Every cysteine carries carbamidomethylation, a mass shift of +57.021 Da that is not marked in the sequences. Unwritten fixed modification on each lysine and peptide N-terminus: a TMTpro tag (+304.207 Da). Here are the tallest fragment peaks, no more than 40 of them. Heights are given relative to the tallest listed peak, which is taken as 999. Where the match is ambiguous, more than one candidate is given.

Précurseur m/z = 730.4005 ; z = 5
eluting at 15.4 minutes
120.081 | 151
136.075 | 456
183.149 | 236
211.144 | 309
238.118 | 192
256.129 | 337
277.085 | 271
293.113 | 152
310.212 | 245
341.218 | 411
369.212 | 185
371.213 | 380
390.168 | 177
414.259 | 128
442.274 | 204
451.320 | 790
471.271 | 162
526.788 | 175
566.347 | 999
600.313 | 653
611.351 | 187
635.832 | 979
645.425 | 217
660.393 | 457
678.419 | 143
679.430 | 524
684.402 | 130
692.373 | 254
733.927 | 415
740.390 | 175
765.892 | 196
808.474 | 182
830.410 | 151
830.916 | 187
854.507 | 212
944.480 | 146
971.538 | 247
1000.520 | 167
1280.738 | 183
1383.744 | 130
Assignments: 451.320 = y1 +K; 566.347 = y2 +D; 679.430 = y3 +L; 808.474 = y4 +E; 971.538 = y5 +Y; 1280.738 = y8 +PIV; 442.274 = b1 +H; 684.402 = b3 +LE; 371.213 = b4 2+ +G; 854.507 = b5 +L; 471.271 = b6 2+ +S; 600.313 = b8 2+ +EE; 635.832 = b9 2+ +A; 1383.744 = b10 +I; 692.373 = b10 2+; 765.892 = b11 2+ +M(+15.99); 830.410 = b12 2+ +E; 1000.520 = b15 2+ +LNL; 526.788 = b7-H2O 2+; 183.149 = int LP-CO; 211.144 = int LP; 238.118 = int PTG-H2O; 256.129 = int PTG; 277.085 = int M(+15.99)E; 293.113 = int YE; 310.212 = int PIV; 341.218 = int LNL; 369.212 = int LPTG; 390.168 = int IM(+15.99)E; 136.075 = imm(Y); 830.916 = b12 2+ 13C
Putative peptide: HLEGLSEEAIM(+15.99)ELNLPTGIPIVYELDK
Est. probability: 99%
Modified residues: oxidation on M11
Precursor mass error: -0.1 ppm
Intensity explained: 83%
Bonds covered: 17 of 26
Order not shown by the fragments: L2-E3, L13-L15, P16-I19, P20-V22

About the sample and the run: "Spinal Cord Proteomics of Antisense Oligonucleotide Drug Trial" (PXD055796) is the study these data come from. The sample was prepared from Homo sapiens. Proteins were subjected to digestion with trypsin. Recorded with HCD fragmentation (instrument: Orbitrap Astral).